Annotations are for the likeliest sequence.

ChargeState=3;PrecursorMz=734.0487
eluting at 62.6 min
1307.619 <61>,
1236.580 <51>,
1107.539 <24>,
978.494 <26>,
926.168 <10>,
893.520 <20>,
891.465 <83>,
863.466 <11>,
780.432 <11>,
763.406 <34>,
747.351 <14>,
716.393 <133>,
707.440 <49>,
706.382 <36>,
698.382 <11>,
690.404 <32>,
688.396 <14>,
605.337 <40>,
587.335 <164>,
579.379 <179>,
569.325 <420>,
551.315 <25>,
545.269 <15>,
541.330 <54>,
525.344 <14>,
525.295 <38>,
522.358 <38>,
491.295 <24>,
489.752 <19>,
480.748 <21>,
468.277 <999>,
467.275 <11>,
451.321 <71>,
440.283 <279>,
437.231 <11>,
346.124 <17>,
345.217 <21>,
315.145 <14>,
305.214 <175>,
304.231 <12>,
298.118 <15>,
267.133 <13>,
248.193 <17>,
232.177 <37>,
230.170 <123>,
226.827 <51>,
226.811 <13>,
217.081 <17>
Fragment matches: cleaved tag = 305.214 | int SEE = 346.124 | y1 = 451.321 | b1 = 491.295 | y2 = 522.358 | y3 = 579.379 | b2 = 605.337 | b3 = 706.382 | y4 = 707.440 | b4 = 763.406 | a5 = 863.466 | b5 = 891.465 | y5 = 893.520 | b6 = 978.494 | b7 = 1107.539 | b8 = 1236.580 | b9 = 1307.619
Proposed sequence: [TMTpro]-WNTGQSEEAWQGAK[TMTpro] - 99%
Mods: a TMTpro tag on the N-terminus and a TMTpro tag on K14
Chemical formula: C85[13C]14H148N22[15N]4O30
Calculated monoisotopic mass: 2199.1206 Da
Precursor error: +1.7 ppm
Share of listed intensity explained: 26%
Bond coverage: 13 of 13
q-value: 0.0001
Precursor neutral mass: 2199.124 Da
Order not shown by the fragments: none

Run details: Enzyme: trypsin. Data acquired on Orbitrap Fusion Lumos.